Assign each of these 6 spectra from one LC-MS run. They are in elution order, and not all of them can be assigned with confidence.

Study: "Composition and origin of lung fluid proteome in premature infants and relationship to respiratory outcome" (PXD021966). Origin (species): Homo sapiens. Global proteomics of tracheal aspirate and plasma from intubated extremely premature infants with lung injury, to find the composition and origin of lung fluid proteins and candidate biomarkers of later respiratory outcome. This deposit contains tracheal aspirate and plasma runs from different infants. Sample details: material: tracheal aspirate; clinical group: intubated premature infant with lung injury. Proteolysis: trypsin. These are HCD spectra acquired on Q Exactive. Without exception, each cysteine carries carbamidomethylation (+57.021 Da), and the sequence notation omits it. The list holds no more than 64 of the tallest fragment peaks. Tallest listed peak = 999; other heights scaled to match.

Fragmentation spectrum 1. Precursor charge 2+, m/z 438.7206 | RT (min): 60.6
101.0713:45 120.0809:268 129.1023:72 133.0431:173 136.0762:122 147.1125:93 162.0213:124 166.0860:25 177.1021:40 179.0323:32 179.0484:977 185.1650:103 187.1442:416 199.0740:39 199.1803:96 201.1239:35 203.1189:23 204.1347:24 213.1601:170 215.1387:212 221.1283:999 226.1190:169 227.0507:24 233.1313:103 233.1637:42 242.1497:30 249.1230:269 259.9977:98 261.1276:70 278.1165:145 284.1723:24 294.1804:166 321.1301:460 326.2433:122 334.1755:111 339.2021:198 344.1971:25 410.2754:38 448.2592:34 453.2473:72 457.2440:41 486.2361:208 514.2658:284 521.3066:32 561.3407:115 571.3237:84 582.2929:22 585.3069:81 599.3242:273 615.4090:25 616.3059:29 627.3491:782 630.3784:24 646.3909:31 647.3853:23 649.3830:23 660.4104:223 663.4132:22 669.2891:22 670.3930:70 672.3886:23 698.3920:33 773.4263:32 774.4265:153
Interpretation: M(+15.99)LPQLVC
Reliability: 0.95
Next best: none found
Matched intensity: 29%
Cleavages seen: 4 of 6
Source protein: Pulmonary surfactant-associated protein B (SFTPB, P07988)
Observed mass: 875.427 Da
Order taken from the database: M1-L2, P3-Q4
Fragment annotation:
179.0484  y1
599.3242  b5
486.2361  b4
339.2021  int. LPQ
133.0431  imm(C(cam))
294.1804  b3-CH4SO
278.1165  y2
233.1313  a2
571.3237  a5
670.3930  a6
261.1276  b2
101.0713  imm(Q)
698.3920  b6
616.3059  y5
582.2929  b5-NH3

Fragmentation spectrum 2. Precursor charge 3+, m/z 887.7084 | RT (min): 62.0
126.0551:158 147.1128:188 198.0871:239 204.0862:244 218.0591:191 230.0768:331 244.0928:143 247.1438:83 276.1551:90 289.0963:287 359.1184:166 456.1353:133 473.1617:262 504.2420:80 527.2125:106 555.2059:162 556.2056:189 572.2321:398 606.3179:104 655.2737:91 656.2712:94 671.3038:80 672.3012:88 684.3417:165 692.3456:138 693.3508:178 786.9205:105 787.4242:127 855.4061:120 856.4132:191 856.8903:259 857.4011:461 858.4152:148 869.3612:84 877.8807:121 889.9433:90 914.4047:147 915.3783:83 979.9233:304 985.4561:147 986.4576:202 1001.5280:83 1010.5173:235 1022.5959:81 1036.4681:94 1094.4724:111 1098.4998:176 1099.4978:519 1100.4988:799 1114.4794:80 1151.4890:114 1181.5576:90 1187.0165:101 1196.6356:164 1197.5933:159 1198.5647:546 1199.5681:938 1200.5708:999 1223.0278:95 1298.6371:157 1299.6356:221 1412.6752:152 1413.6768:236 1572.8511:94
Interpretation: GCAADDIMDPTSLAETQEDHN(+0.98)GGQK
Reliability: 0.55
Next best: GCAADDIMDPTSLAETQEDHNGGQ(+0.98)K - 0.35
Source protein: Integrin beta-2 (ITGB2, P05107)
Observed mass: 2660.103 Da
Fragment annotation (top candidate):
979.9233  y18++
289.0963  b3
856.8903  y16++
218.0591  b2
147.1128  y1
914.4047  y17++
1151.4890  y21++
1187.0165  y22++
1036.4681  y19++
504.2420  y5
1114.4794  y10

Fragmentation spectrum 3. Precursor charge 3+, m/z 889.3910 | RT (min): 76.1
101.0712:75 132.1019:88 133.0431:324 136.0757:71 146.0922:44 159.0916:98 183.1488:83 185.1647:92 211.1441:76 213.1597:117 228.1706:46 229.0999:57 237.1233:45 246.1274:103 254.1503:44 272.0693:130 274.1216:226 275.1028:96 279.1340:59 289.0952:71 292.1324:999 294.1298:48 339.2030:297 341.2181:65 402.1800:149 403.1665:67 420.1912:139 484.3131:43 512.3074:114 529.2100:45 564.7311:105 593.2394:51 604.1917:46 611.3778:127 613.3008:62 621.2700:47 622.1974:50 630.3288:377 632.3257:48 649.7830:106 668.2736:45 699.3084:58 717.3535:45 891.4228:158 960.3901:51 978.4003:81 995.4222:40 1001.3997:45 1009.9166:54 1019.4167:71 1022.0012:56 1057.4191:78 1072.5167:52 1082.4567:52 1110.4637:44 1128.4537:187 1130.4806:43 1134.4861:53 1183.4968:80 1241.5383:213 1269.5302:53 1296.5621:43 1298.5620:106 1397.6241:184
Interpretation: GWDAHTTCQALGVCGTM(+15.99)SSPLQCI
Reliability: 0.90
Next best: none found
Matched intensity: 67%
Cleavages seen: 11 of 23
Source protein: Pulmonary surfactant-associated protein B (SFTPB, P07988)
Observed mass: 2665.151 Da
Order taken from the database: G1-T6, T7-Q9, C14-S18, P20-L21
Fragment annotation:
292.1324  y2
630.3288  y5
133.0431  imm(C(cam))
339.2030  int. PLQ
274.1216  y2-H2O
1241.5383  b11
1128.4537  b10
1397.6241  b13
402.1800  y3-H2O
420.1912  y3
649.7830  b12++
1298.5620  b12
564.7311  b10++
159.0916  imm(W)
132.1019  y1
183.1488  int. PL-CO
1057.4191  b9
211.1441  int. PL
101.0712  imm(Q)
289.0952  int. CQ
403.1665  y3-NH3
341.2181  int. ALGV
613.3008  y5-NH3
699.3084  b13++
1009.9166  b19-H2O++
1269.5302  y11
621.2700  b11++
668.2736  b6
717.3535  y6
529.2100  b9++
1296.5621  y23-NH3++

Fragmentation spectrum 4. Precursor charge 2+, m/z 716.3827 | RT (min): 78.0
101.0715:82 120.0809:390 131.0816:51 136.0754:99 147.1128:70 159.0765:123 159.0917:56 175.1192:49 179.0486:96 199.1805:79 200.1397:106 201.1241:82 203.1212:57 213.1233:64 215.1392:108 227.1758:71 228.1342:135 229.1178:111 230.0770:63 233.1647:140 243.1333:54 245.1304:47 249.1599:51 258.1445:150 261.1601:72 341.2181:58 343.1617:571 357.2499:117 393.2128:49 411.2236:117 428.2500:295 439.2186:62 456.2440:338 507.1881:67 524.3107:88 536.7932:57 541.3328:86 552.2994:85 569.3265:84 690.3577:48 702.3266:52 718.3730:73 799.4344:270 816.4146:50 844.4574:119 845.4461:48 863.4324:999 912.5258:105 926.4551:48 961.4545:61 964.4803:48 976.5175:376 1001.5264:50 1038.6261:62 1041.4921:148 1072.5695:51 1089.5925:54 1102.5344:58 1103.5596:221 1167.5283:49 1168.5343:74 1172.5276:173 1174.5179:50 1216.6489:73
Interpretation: LDNILPFM(+15.99)DPLK
Reliability: 0.95
Next best: none found
Matched intensity: 60%
Cleavages seen: 6 of 11
Source protein: Secretoglobin family 3A member 2 (SCGB3A2, Q96PL1)
Observed mass: 1430.751 Da
Order taken from the database: L1-D2, P6-D9, P10-L11
Fragment annotation:
863.4324  y7
343.1617  b3
120.0809  imm(F)
976.5175  y8
456.2440  b4
428.2500  a4
799.4344  y7-CH4SO
228.1342  int. NI
357.2499  y3
229.1178  b2
200.1397  int. NI-CO
541.3328  a5
552.2994  b5-NH3
569.3265  b5
201.1241  a2
199.1805  int. IL-CO
227.1758  int. IL
147.1128  y1
507.1881  int. PFM(+15.99)D
230.0770  int. DN
439.2186  b4-NH3
341.2181  int. NIL
536.7932  y9-NH3++
1089.5925  y9
1072.5695  y9-NH3
245.1304  int. PF

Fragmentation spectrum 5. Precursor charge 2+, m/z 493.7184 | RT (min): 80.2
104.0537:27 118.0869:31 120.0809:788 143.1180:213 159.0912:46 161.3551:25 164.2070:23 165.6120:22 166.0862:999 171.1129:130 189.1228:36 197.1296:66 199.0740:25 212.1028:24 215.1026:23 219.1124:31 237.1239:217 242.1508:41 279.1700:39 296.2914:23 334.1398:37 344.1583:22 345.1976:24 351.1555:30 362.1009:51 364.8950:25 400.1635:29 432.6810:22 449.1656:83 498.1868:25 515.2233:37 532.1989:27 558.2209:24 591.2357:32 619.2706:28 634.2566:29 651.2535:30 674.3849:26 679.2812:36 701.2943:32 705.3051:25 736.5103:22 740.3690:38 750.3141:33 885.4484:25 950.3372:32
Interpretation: AVMDDFAAF
Reliability: 0.98
Next best: none found
Matched intensity: 72%
Cleavages seen: 4 of 8
Source protein: Albumin (ALB, P02768)
Observed mass: 985.422 Da
Order taken from the database: A1-V2, M3-F6
Fragment annotation:
166.0862  y1
120.0809  imm(F)
237.1239  y2
143.1180  a2
171.1129  b2
449.1656  int. DDFA
362.1009  int. MDD
334.1398  int. DFA
679.2812  b6
750.3141  b7
219.1124  y2-H2O
104.0537  imm(M)

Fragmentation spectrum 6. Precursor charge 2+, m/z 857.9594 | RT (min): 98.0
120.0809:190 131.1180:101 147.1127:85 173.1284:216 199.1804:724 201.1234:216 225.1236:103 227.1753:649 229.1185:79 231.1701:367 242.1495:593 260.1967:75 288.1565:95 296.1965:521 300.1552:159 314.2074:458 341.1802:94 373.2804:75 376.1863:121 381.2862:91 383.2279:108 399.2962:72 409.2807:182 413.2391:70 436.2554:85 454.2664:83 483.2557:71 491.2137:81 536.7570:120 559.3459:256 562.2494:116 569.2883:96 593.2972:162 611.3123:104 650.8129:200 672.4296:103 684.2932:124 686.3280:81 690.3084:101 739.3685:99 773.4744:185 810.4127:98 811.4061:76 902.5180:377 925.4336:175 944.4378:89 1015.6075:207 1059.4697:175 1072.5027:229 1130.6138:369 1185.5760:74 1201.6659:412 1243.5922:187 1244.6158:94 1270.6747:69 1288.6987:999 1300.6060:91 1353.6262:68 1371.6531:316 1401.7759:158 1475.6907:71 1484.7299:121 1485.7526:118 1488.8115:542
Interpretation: IQPGSQQADFLDALIV
Reliability: 0.99
Next best: none found
Matched intensity: 26%
Cleavages seen: 11 of 15
Source protein: X-ray repair cross-complementing protein 5 (XRCC5, P13010)
Observed mass: 1713.904 Da
Order taken from the database: I1-Q2, P3-S5, I15-V16
Fragment annotation:
242.1495  b2
231.1701  y2
1371.6531  b13
1072.5027  b10
120.0809  imm(F)
925.4336  b9
593.2972  b6-H2O
300.1552  int. LDA
1484.7299  b14
376.1863  int. DFL
611.3123  b6
225.1236  b2-NH3
739.3685  b7
810.4127  b8
1300.6060  b12
491.2137  int. DFLD
1185.5760  b11
483.2557  b5
413.2391  int. LDAL
1353.6262  b13-H2O